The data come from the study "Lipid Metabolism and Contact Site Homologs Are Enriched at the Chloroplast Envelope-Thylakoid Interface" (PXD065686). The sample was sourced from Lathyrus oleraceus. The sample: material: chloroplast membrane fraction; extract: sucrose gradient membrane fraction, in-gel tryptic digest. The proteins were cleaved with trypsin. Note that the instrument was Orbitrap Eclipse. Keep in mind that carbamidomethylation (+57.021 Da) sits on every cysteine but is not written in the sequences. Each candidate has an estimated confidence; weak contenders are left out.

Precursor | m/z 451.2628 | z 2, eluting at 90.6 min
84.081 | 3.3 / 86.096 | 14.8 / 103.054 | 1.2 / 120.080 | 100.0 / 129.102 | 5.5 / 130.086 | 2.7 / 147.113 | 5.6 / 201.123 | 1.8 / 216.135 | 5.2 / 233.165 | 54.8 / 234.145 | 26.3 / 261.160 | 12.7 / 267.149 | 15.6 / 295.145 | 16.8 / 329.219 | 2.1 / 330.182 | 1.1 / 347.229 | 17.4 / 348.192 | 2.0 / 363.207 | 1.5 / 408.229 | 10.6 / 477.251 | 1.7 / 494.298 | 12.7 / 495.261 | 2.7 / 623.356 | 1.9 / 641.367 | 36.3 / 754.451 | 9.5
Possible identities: {"FLFFLSK": "almost certain, 99%"}
Modified residues: none | Calculated mass: 900.5109 Da | Mass error: +0.1 ppm | Explained intensity: 99% | Bond coverage: 6 of 6 | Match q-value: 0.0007 | Measured neutral mass: 900.511 Da | Order not shown by the fragments: none
Labelled peaks:
- imm F, 120.080
- a_2, 233.165
- y_5, 641.367
- y_2, 234.145
- y_3, 347.229
- internal FF, 295.145
- internal FF-CO, 267.149
- imm L/I, 86.096
- y_4, 494.298
- b_2, 261.160
- b_3, 408.229
- y_6, 754.451
- y_1, 147.113
- y_1-H2O, 129.102
- y_2-H2O, 216.135
- imm K-NH3, 84.081
- y_1-NH3, 130.086
- internal FFLS, 495.261
- y_3-H2O, 329.219
- internal FLS, 348.192
- y_5-H2O, 623.356
- internal LS, 201.123
- internal FLS-H2O, 330.182